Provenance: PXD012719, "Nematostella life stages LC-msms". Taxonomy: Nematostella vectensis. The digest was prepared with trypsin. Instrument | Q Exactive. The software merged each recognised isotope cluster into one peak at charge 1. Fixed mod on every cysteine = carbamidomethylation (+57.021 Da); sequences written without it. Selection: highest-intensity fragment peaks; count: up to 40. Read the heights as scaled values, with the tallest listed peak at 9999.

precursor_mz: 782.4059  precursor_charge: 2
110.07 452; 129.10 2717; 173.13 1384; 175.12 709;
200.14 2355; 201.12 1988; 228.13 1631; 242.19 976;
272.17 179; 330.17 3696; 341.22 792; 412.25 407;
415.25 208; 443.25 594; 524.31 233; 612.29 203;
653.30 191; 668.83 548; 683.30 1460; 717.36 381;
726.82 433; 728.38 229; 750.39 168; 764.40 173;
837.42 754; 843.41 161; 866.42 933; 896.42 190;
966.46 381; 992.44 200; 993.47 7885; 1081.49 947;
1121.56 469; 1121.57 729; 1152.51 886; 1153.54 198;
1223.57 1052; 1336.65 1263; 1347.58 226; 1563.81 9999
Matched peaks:
175.12	y1 +R
653.30	y5
896.42	y8 +TAA
993.47	y9 +P
1121.57	y10 +K
201.12	b2 +SI
330.17	b3 +E
443.25	b4 +L
173.13	a2
415.25	a4
1563.81	precursor
Assignment: SIELKPTAASYNNR (good)
PTMs: none; Error: -5.1 ppm; Share of listed intensity explained: 57%; Bonds covered: 7 of 13; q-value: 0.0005; Source protein: RNA-polymerase II-associated protein 3-like C-terminal domain-containing protein (NEMVEDRAFT_v1g248100, A7SYL2); Residues: 241-254; Species: Nematostella vectensis